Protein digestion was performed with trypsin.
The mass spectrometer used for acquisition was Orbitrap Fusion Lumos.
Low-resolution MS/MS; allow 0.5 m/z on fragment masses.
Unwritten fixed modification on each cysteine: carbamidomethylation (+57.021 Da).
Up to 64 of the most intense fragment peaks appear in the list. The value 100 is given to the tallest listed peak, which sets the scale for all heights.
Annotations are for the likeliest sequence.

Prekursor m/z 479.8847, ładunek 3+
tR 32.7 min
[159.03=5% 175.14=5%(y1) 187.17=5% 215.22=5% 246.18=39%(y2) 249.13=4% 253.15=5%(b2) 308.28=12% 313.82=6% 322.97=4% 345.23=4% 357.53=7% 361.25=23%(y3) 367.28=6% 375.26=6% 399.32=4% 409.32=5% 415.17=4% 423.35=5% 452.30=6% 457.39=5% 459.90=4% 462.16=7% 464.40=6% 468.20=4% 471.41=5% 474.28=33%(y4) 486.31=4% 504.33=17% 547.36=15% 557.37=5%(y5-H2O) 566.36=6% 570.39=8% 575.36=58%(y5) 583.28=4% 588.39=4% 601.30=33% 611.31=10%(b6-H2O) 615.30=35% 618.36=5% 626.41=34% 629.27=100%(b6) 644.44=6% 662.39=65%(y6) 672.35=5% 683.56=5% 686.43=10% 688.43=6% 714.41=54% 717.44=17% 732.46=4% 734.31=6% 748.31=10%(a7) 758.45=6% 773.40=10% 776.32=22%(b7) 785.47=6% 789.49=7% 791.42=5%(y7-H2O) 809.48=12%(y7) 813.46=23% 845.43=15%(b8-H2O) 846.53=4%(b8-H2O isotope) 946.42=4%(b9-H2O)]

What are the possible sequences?
HDDGGFFSTLDAR, confident, 99%

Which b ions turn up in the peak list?
b2, b6 and b7.

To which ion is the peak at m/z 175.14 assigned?
The m/z 175.14 peak is y1, meaning the last residue (R), charge 1+.

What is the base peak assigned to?
The ion observed at m/z 629.27 is b6. It represents the first 6 residues (HDDGGF), charge 1+.

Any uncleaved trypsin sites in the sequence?
No site was missed.